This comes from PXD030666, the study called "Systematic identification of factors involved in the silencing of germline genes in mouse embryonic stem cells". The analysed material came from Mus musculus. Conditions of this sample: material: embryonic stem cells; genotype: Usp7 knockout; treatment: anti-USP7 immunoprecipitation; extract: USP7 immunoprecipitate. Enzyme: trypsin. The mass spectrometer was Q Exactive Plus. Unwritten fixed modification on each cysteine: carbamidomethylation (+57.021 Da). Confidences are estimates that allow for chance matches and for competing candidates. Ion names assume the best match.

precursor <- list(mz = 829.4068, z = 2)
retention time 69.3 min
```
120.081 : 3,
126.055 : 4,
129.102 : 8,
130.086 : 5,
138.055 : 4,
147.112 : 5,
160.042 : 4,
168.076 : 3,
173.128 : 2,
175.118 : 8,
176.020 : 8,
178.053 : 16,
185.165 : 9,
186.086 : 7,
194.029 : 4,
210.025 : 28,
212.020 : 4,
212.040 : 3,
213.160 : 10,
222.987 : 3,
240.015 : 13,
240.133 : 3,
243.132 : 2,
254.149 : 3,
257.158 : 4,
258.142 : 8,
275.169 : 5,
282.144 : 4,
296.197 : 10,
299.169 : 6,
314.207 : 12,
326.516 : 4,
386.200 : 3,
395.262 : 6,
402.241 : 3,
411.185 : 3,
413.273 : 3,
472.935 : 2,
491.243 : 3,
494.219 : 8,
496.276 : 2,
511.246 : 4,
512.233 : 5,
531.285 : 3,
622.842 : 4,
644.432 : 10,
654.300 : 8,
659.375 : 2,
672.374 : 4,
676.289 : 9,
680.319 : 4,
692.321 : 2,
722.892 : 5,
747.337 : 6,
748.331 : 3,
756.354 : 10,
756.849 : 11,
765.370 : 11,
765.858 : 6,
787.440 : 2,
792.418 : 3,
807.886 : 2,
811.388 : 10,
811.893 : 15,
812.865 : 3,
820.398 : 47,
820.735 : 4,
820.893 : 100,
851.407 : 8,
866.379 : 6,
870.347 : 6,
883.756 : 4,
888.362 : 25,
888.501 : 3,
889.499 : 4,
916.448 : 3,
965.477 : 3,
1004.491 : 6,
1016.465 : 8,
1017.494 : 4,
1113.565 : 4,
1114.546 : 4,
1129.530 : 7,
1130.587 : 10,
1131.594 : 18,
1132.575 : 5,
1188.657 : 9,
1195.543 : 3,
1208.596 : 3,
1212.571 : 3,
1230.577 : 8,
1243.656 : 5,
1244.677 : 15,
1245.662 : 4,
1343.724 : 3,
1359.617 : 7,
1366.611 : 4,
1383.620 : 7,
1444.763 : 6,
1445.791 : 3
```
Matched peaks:
129.102 y1-H2O
130.086 y1-NH3
147.112 y1
168.076 b2-H2O
186.086 b2
243.132 internal-LE
257.158 y2-H2O
258.142 y2-NH3
275.169 y2
282.144 b3-NH3
299.169 b3
386.200 y3-H2O
411.185 b4-NH3
491.243 y4
511.246 b5-H2O
512.233 b5-NH3
654.300 y5
680.319 y11++
692.321 b12++
747.337 b13-H2O++
756.354 b13++
756.849 y13-NH3++
765.370 y13++
820.398 precursor-H2O++
820.893 precursor-NH3++
870.347 y7-H2O
888.362 y7
1004.491 b9
1016.465 y8
1129.530 y9
1212.571 y10-H2O
1230.577 y10
1359.617 y11
1366.611 b12-NH3
1383.620 b12
Possible sequences:
- QGLETLKPDYSEQK, carrying a sodium ion in place of a proton (+21.982 Da) at an undetermined site	probable
From protein: FMR1-interacting protein NUFIP2 (Nufip2, Q5F2E7)
Residues: 256-269
Species: Mus musculus
Neutral mass: 1656.799 Da